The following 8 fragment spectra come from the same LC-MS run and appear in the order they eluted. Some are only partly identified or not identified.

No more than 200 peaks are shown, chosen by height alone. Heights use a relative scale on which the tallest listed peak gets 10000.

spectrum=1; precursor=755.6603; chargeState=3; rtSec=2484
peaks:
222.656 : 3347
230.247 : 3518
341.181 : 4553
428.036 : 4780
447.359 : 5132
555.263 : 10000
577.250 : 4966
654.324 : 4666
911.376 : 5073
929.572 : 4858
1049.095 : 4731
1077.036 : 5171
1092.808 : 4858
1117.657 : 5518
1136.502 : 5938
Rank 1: DAASVHGESGM[+15.9949]AGYDFVEHNR - about even
Ion assignments: y4 at 555.263, y5 at 654.324, b10 at 911.376, y9 at 1136.502

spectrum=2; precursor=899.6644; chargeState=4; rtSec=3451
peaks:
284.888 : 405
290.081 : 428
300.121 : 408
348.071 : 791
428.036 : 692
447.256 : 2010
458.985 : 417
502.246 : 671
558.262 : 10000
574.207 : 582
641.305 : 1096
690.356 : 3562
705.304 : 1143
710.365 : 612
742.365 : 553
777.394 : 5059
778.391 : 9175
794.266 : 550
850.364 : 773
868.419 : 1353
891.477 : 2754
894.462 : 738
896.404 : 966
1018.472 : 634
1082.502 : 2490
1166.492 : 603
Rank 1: AHQALYTHHLLESTDSDWGIC[+57.0215]EVNLM[+15.9949]PGNDR - about even
Ion assignments: y5 at 558.262, y6-CH4SO at 641.305, y6 at 705.304, b13-H2O++ at 742.365, y15++ at 896.404

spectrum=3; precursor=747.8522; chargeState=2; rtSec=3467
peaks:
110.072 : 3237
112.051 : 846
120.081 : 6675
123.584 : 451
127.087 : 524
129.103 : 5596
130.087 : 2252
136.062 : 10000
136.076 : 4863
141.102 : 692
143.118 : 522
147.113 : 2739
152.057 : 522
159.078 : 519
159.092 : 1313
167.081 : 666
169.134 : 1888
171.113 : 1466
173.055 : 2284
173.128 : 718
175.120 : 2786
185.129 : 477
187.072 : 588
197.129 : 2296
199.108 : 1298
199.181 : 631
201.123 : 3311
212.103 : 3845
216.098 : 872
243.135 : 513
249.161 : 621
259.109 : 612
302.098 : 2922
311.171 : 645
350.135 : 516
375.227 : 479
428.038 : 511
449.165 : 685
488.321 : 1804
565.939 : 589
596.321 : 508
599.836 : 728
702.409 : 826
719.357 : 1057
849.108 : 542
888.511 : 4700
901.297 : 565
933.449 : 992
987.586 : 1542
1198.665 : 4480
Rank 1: not identified

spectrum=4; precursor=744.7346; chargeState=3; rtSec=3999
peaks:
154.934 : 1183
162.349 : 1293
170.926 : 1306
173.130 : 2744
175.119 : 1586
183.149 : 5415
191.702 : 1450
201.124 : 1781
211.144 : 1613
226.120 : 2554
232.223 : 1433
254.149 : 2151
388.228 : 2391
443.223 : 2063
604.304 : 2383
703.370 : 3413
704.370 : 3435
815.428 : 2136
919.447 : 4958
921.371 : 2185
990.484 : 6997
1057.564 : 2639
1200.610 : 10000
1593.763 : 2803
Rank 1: TVINQVTYLPIASEVTDVNR - highly likely
Mods: none
Explained intensity: 69%
Ion assignments: a2 at 173.130, y1 at 175.119, internal LP-CO at 183.149, b2 at 201.124, internal LP at 211.144, y3 at 388.228, internal NQVT at 443.223, y5 at 604.304, y6 at 703.370, y8 at 919.447, y9 at 990.484, y19-NH3++ at 1057.564, y11 at 1200.610

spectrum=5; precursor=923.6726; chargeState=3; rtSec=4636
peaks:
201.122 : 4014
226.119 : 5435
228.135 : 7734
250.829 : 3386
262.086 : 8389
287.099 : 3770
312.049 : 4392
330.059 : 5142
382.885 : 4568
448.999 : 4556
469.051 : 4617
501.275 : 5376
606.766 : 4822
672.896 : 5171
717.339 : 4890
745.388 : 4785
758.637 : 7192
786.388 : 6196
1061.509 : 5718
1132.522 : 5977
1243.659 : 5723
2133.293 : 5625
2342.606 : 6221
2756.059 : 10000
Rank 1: no confident match

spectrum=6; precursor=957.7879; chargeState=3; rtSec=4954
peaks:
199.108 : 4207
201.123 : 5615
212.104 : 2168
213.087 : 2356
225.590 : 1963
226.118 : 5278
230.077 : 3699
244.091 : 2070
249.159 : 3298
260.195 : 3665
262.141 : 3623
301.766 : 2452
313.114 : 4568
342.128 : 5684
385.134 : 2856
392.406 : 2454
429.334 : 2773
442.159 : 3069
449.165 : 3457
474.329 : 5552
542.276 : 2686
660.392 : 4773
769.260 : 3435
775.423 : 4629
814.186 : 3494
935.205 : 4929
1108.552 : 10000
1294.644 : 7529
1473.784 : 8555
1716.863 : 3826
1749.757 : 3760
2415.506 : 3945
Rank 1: DNTEYYLLTSDYVSVADFDGETILK - highly likely
Mods: none
Explained intensity: 41%
Ion assignments: b2 at 230.077, y2 at 260.195, b3-H2O at 313.114, b4-H2O at 442.159, internal ADFD at 449.165, y4 at 474.329, y6 at 660.392, b6-NH3 at 769.260, y7 at 775.423, y10 at 1108.552, y12 at 1294.644

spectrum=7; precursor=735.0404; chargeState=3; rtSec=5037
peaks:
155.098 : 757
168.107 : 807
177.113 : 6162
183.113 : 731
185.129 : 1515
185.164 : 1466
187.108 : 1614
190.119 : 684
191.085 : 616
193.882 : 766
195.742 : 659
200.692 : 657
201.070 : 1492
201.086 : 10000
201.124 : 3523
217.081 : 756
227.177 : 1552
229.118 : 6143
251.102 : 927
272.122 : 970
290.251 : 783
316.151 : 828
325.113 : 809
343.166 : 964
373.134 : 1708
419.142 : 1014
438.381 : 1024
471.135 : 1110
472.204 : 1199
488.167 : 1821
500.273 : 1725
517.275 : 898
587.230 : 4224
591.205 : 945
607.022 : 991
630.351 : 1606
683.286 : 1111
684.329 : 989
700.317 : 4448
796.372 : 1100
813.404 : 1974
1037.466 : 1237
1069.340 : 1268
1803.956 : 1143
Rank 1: IDNEEVLIMSESDILAIVEA - highly likely
Mods: none
Explained intensity: 47%
Ion assignments: y2-H2O at 201.086, a2 at 201.124, b2 at 229.118, internal SDI at 316.151, b3 at 343.166, internal NEE at 373.134, internal SESD at 419.142, b4 at 472.204, internal DNEE at 488.167, b6-NH3 at 683.286, b6 at 700.317, b7-NH3 at 796.372, b7 at 813.404

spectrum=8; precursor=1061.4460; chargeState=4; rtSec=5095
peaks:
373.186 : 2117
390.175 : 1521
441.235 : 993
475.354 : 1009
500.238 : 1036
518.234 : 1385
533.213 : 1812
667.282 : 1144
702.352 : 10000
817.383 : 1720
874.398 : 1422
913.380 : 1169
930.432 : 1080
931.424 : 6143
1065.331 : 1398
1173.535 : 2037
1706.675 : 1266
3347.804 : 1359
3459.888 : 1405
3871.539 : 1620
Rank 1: no peptide assigned

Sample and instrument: Proteomics-type runs of Bacillus samples. Recorded for this sample: organism: Bacillus sp. enzyme=trypsin.